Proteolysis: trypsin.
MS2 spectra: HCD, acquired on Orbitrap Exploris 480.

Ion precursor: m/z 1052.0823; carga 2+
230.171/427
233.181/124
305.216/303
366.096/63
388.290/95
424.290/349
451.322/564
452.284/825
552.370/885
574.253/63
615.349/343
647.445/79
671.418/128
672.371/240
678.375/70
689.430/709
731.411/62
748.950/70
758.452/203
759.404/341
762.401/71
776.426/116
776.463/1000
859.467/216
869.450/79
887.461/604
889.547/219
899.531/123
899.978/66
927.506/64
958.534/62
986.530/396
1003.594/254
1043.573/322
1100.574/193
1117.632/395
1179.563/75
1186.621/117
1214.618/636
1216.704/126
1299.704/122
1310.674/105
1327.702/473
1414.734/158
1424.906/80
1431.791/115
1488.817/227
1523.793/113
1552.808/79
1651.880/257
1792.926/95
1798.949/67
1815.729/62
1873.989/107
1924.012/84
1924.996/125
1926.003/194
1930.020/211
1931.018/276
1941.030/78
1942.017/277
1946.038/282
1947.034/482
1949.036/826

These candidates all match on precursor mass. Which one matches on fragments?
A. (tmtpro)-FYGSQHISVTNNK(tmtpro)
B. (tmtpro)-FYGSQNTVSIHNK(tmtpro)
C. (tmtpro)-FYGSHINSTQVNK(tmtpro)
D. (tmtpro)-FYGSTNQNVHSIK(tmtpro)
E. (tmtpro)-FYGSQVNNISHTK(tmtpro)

Option E. The b and y ion matches total 10 for A, 10 for B, 8 for C, 8 for D and 21 for E.

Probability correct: 99%
Fragment annotation: 451.322 [y1 +K(tmtpro)], 552.370 [y2 +T], 689.430 [y3 +H], 776.463 [y4 +S], 889.547 [y5 +I], 1003.594 [y6 +N], 1117.632 [y7 +N], 1216.704 [y8 +V], 1431.791 [y10 +SQ], 1488.817 [y11 +G], 1651.880 [y12 +Y], 452.284 [b1 +(tmtpro)-F], 615.349 [b2 +Y], 672.371 [b3 +G], 759.404 [b4 +S], 887.461 [b5 +Q], 986.530 [b6 +V], 1100.574 [b7 +N], 1214.618 [b8 +N], 1327.702 [b9 +I], 1414.734 [b10 +S], 671.418 [y3-H2O], 758.452 [y4-H2O], 869.450 [b5-H2O], 1310.674 [b9-NH3], 424.290 [a1], 731.411 [a4], 859.467 [a5], 958.534 [a6], 1186.621 [a8], 1299.704 [a9], 1043.573 [prec-NH3^2+], 305.216 [whole tag]